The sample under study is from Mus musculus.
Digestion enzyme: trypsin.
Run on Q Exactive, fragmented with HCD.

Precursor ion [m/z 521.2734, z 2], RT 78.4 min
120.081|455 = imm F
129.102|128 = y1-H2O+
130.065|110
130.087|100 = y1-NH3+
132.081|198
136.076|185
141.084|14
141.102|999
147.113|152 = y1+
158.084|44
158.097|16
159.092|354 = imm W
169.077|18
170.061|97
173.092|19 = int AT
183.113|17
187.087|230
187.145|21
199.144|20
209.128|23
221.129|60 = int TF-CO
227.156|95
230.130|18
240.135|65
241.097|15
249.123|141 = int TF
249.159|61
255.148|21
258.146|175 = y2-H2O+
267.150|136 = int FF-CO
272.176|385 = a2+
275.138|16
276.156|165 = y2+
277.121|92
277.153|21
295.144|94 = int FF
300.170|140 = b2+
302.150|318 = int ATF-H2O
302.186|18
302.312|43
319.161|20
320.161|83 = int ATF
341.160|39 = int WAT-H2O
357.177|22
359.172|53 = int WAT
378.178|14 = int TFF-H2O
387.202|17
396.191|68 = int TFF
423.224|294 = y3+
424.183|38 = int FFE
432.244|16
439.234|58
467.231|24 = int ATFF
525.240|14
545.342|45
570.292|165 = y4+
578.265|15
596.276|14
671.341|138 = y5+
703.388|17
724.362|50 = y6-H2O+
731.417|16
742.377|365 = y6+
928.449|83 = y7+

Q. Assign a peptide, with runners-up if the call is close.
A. LWATFFEK (99%)

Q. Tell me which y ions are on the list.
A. y1, y2, y3, y4, y5, y6 and y7.

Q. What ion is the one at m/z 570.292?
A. The peak at m/z 570.292 is y4+: the last 4 residues (FFEK), charge 1+.